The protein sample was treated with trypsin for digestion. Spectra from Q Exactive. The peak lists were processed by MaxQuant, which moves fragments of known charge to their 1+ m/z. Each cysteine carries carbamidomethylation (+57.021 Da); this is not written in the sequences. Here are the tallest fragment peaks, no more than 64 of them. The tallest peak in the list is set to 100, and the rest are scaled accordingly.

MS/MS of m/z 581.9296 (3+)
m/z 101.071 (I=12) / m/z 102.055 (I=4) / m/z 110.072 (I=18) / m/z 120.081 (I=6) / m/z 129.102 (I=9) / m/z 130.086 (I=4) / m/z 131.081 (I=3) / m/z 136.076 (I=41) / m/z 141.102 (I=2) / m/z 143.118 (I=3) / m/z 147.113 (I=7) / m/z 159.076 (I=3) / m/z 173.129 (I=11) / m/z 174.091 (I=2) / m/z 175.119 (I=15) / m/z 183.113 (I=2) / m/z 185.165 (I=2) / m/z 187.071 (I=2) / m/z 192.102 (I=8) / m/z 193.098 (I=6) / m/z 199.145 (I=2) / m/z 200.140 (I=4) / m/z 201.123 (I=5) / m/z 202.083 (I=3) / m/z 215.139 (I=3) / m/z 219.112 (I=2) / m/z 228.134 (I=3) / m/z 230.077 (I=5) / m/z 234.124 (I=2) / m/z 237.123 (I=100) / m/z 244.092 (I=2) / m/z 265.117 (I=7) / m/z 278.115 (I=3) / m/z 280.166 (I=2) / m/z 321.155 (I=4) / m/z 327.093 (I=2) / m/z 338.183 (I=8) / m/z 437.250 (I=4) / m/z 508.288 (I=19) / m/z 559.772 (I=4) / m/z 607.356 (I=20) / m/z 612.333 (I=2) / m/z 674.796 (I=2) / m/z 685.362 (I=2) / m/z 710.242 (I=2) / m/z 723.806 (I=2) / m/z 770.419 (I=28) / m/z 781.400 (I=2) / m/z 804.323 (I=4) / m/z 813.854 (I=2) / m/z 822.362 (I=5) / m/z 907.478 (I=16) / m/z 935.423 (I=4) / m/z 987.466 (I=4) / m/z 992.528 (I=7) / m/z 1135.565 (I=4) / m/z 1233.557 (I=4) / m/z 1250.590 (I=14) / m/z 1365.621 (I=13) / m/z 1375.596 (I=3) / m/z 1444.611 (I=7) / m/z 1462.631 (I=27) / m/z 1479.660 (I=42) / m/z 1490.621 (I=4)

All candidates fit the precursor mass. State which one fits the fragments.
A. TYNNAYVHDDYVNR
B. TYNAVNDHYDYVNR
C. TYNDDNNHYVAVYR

C, that is, TYNDDNNHYVAVYR. Count of matched b and y ions: 4 for A, 4 for B and 12 for C.

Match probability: 99%
Annotated peaks: 237.123: a2, 1479.660: y12, 136.076: Imm-Y, 770.419: y6, 1462.631: y12-NH3, 607.356: y5, 508.288: y4, 110.072: Imm-H, 907.478: y7, 175.119: y1, 1250.590: y10, 1365.621: y11, 338.183: y2, 265.117: b2, 230.077: internal-ND, 1233.557: y10-NH3, 321.155: y2-NH3, 559.772: y9-NH3^2, 437.250: y3, 1135.565: y9, 202.083: internal-ND-CO, 278.115: internal-YN, 674.796: y11-NH3^2